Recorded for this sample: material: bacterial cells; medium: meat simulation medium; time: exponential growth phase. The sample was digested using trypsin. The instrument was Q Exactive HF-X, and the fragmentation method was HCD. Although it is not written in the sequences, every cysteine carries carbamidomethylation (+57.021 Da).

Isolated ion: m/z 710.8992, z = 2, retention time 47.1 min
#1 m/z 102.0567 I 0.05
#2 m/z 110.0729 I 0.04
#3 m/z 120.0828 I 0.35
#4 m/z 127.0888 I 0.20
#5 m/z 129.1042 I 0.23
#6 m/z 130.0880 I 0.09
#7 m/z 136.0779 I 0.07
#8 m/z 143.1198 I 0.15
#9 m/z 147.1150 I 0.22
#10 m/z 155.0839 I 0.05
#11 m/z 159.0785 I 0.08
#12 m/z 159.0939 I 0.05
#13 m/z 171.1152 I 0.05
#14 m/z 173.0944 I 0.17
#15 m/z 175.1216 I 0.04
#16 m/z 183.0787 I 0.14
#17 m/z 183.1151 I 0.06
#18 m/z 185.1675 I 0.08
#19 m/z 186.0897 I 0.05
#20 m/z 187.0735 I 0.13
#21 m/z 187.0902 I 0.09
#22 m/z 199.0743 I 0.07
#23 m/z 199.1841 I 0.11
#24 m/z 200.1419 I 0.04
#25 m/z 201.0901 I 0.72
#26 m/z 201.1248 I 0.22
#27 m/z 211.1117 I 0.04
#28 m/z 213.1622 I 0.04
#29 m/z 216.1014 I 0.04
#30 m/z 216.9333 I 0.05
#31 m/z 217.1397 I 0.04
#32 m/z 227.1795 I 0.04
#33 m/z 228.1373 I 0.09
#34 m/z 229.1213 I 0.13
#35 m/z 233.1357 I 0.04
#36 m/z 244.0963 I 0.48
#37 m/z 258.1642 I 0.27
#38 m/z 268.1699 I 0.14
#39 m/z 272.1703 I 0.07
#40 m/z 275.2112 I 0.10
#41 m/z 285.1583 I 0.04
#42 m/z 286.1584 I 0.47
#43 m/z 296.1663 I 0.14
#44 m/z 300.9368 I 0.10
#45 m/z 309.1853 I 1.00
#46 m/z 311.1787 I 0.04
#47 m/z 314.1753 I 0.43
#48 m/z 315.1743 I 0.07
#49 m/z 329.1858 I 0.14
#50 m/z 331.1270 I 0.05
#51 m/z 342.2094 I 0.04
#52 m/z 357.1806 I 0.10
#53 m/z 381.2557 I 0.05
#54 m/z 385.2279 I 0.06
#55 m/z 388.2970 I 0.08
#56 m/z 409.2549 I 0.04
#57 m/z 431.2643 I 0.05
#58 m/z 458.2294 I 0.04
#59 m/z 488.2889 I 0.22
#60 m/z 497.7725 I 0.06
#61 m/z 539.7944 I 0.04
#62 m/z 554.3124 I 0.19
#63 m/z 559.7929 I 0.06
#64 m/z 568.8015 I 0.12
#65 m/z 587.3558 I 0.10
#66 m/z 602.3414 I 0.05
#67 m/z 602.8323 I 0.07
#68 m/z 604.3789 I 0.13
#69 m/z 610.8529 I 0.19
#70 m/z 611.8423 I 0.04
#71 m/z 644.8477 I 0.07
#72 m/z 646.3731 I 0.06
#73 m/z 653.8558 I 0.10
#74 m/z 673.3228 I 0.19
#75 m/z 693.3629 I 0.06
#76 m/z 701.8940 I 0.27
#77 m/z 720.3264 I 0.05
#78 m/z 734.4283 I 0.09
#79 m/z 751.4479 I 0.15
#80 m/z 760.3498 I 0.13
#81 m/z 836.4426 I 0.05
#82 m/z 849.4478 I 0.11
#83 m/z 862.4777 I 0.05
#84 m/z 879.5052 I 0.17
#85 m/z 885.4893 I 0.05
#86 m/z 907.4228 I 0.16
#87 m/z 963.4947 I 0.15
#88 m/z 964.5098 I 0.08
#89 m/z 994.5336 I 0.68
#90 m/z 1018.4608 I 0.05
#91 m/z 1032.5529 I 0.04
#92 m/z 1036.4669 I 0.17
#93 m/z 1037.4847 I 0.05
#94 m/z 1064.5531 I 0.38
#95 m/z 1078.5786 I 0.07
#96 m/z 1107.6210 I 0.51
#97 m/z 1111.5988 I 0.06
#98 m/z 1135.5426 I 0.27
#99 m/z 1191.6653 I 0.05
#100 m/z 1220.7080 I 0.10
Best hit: EAIIDQFSELKK
Confidence in the match: very high, 99%
Also possible: none close
Monoisotopic mass: 1419.7609 Da | Mass error: +16.1 ppm | Backbone bonds with an ion: 10 of 11 | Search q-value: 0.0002 | Neutral mass: 1419.784 Da | Residues the ladder does not order: S8-E9
Fragment assignments: a1 102.0567, F immonium 120.0828, y1-H2O 129.1042, y1-NH3 130.0880, y1 147.1150, a2 173.0944, b2-H2O 183.0787, b2 201.0901, y2 275.2112, b3-H2O 296.1663, b3 314.1753, int. IID 342.2094, int. IDQ 357.1806, y3 388.2970, b4-H2O 409.2549, y8^2 497.7725, y9^2 554.3124, y10-NH3^2 602.3414, y5 604.3789, y10^2 610.8529, y11^2 646.3731, precursor-H2O^2 701.8940, y6 751.4479, y7-NH3 862.4777, y7 879.5052, y8 994.5336, y9 1107.6210, y10 1220.7080